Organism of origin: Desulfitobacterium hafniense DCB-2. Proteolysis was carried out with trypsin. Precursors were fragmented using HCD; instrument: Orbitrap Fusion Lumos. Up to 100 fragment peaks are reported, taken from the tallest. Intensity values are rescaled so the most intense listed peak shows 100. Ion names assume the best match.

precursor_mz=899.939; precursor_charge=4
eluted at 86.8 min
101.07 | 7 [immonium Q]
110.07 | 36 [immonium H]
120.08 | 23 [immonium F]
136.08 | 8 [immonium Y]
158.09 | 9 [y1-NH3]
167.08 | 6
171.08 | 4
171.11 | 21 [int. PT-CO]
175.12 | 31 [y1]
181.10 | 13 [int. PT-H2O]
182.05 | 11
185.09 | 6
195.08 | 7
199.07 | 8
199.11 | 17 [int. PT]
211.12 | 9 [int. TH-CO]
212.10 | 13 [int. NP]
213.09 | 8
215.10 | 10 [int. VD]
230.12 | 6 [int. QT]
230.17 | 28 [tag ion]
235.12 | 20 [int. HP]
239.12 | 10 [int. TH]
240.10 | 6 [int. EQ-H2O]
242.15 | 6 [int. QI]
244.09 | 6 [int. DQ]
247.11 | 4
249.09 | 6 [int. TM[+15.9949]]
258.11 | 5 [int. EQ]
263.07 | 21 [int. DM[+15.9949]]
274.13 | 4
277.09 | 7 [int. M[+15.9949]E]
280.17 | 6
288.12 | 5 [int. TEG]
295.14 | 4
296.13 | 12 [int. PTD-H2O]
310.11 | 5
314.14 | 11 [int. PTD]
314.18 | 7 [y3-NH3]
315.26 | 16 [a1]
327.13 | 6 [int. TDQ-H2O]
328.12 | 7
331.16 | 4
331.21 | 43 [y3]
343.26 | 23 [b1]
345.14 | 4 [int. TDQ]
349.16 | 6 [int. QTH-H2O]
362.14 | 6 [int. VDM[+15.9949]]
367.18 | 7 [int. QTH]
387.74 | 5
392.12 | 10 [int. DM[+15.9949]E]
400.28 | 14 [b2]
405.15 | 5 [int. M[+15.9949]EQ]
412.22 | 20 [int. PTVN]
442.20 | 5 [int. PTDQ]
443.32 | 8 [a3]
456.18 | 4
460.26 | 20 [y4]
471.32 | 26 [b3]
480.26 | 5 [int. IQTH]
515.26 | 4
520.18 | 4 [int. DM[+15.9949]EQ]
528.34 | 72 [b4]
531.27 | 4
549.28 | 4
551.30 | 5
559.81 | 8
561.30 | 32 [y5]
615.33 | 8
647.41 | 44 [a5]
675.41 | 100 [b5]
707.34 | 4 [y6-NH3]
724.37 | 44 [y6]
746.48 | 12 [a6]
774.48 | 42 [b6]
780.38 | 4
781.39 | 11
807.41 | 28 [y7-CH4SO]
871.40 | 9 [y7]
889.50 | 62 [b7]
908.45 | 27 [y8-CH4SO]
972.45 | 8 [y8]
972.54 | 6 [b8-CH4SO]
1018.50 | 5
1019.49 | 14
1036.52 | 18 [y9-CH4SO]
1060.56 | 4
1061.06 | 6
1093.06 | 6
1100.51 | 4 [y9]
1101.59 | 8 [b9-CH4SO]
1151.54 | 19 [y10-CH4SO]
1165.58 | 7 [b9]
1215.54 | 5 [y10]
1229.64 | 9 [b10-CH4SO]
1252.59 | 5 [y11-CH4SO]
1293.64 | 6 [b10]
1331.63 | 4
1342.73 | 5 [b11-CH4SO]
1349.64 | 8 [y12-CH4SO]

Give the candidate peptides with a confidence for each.
1. [+229.1629]-IGAGFVDM[+15.9949]EQIQTHPTVNPTDQTM[+15.9949]YTEGVR, 99%

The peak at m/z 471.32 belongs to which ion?
At m/z 471.32 the ion is b3, which denotes the first 3 residues (IGA), charge 1+.

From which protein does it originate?
Urocanate reductase (Dhaf_4309, B8FUP4), residues 268 to 297.